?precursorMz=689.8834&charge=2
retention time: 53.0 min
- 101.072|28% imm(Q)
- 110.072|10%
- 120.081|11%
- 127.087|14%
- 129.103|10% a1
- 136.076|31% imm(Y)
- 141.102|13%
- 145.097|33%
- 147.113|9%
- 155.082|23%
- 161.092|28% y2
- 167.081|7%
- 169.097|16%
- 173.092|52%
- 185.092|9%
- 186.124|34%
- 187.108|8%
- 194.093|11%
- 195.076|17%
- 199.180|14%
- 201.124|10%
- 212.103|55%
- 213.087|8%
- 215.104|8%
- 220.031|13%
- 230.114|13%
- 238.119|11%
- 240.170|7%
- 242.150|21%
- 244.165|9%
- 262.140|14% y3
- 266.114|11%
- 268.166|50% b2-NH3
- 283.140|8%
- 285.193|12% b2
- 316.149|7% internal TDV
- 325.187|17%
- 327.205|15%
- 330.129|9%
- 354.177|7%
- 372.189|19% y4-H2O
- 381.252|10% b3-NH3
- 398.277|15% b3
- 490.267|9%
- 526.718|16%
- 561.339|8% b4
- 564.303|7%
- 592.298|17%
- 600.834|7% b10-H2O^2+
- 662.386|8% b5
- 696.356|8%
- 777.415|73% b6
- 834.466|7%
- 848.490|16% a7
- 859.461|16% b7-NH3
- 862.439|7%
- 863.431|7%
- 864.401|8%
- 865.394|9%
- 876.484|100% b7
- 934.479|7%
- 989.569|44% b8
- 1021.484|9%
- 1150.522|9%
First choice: [Carbamidomethyl]-VKLYTDVIQTAA
Estimated confidence: 0.45
Other contenders: VK[Carbamidomethyl]LYTDVIQTAA (confidence 0.30)
Too few site-determining ions to place the modification firmly.
Neutral mass: 1377.752 Da

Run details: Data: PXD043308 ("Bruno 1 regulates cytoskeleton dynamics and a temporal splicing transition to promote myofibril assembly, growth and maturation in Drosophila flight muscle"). Species of origin: Drosophila melanogaster. Conditions of this sample: material: flight muscle. Enzymatic digestion was performed using trypsin. Fragment spectra were generated by HCD and measured on Q Exactive HF.